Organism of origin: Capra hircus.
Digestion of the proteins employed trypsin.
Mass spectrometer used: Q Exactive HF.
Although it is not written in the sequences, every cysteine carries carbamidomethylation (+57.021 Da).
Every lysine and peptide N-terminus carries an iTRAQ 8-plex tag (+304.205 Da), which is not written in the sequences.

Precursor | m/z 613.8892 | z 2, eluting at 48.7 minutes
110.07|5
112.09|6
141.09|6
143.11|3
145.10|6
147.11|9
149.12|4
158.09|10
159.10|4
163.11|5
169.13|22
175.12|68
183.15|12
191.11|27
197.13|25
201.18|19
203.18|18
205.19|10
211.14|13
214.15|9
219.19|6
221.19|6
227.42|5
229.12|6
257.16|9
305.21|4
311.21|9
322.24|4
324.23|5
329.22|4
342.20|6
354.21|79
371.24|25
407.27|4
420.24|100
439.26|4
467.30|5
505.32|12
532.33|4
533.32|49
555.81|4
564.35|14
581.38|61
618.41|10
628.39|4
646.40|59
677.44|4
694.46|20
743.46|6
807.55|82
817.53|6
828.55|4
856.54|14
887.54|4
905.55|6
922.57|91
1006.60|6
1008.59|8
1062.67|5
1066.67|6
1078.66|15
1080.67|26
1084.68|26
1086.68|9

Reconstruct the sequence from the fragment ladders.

Since the precursor at m/z 613.8892 has charge 2+, its neutral mass is 1225.764 Da.

y series, reading in from the C-terminus, initial value water plus a proton (19.018):
y1 175.12: +156.10 = R
y3 371.24: +196.12 = a gap, perhaps P + V
y5 581.38: +210.14 = a gap, perhaps L/I + P
y6 694.46: +113.08 = L/I
y7 807.55: +113.09 = L/I
Taking the last y ion from MH+ leaves 419.22 = D with the terminal +304.21

In the b series, reading runs from the N-terminus and begins at a proton (1.007):
b1 420.24: +419.23 = D with the terminal +304.21
b2 533.32: +113.08 = L/I
b3 646.40: +113.08 = L/I
b4 743.46: +97.06 = P
b5 856.54: +113.08 = L/I
Subtracting water and the last b ion from MH+: 352.22 = residues not identified by this step

Partial sequence: DLLPL[196.12]R. Read L as L or I.

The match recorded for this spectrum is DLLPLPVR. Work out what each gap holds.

196.12: PV, 196.121 by calculation
Peptide mass: 1225.770 Da (calculated).

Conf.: 99%
Labelled peaks:
112.09 Imm-R-17
158.09 y1-17
169.13 PV-28 internal
175.12 y1
183.15 LP-28 internal
197.13 PV internal
211.14 LP internal
257.16 y2-17
354.21 y3-17
371.24 y3
407.27 PLPV internal
420.24 b1
467.30 y4-17
505.32 a2
533.32 b2
564.35 y5-17
581.38 y5
618.41 a3
628.39 b3-18
646.40 b3
677.44 y6-17
694.46 y6
743.46 b4
807.55 y7
828.55 a5
856.54 b5